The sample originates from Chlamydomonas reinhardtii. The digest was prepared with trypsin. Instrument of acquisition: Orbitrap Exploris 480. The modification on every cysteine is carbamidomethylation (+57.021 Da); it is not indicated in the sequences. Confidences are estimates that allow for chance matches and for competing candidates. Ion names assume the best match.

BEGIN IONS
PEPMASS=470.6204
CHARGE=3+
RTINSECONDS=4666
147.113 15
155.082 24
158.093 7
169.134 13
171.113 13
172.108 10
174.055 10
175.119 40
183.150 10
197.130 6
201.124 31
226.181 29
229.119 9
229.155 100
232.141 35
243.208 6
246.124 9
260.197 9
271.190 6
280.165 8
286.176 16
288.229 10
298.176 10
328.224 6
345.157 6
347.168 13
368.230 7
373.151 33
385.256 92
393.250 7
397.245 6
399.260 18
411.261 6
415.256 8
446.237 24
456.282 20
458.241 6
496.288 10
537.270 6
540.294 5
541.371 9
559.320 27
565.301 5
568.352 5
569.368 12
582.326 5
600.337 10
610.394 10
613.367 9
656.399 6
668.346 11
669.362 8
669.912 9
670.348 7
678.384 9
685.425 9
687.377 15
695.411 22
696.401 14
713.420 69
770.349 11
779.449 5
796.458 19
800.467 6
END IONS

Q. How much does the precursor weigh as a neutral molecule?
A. A neutral mass of 1408.839 Da follows from (m/z − 1.00728) × 3.

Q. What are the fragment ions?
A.
175.119  y1
232.141  y2
347.168  y3
446.237  y4
559.320  y5
280.165  y5++
687.377  y6
800.467  y7
669.912  y12++
610.394  b6
158.093  y1-NH3
669.362  y6-H2O
670.348  y6-NH3
298.176  internal PVT
328.224  internal TIL
411.261  internal PVTI
456.282  internal TILQ

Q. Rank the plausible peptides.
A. AKPVTILQIVDGR (0.99)